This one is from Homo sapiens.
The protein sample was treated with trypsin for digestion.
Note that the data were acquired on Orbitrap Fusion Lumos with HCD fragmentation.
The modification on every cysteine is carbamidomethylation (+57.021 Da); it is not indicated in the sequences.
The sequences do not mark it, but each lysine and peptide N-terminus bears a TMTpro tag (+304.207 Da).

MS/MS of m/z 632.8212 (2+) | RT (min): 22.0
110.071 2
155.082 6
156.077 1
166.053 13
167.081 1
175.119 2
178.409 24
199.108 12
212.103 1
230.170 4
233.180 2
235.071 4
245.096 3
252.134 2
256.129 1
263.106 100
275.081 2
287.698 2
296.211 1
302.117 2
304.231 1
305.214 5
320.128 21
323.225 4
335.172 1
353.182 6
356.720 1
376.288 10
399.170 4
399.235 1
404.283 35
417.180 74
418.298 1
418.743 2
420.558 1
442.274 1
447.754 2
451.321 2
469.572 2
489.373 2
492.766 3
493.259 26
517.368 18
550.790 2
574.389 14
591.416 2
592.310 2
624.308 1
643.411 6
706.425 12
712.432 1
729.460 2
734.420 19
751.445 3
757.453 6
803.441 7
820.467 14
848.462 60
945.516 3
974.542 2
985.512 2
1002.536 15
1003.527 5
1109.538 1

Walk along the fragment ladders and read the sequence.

The precursor m/z of 632.8212 at charge 2+ translates to a neutral mass of 1263.628 Da.

y series | from C-terminus | start H2O + H+ (19.018):
y1 166.053: +147.035 = M(+15.99)
y2 263.106: +97.053 = P
y3 320.128: +57.022 = G
y4 417.180: +97.052 = P
Step from the final y ion to the whole peptide (MH+): 847.46 = a gap, left open

b ions read from the N-terminal end; the starting point is a proton (1.007):
b1 404.283: +403.276 = V with the terminal +304.21
b2 517.368: +113.085 = L/I
b3 574.389: +57.021 = G
b4 734.420: +160.031 = C(+57.02)
b5 848.462: +114.042 = N
b6 945.516: +97.054 = P
b7 1002.536: +57.020 = G
Beyond the last b ion, up to the whole peptide (MH+, less water): 244.09 = a gap that could be D + E, or M(+15.99) + P

Sequence matched: VLGCNPGPM[+15.9949] (theoretical mass 1263.628 Da). These steps cannot tell L from I.

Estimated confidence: 0.99
Matched peaks: [(166.05, "y1"), (263.11, "y2"), (320.13, "y3"), (417.18, "y4"), (404.28, "b1"), (517.37, "b2"), (574.39, "b3"), (734.42, "b4"), (848.46, "b5"), (945.52, "b6"), (1002.54, "b7"), (199.11, "y2-CH4SO"), (245.10, "y2-H2O"), (256.13, "y3-CH4SO"), (302.12, "y3-H2O"), (353.18, "y4-CH4SO"), (399.17, "y4-H2O"), (985.51, "b7-NH3"), (376.29, "a1"), (489.37, "a2"), (706.43, "a4"), (820.47, "a5"), (974.54, "a7"), (624.31, "parent-NH3^2"), (155.08, "PG internal"), (212.10, "NP internal"), (252.13, "PGP internal"), (275.08, "CN internal"), (305.21, "intact tag")]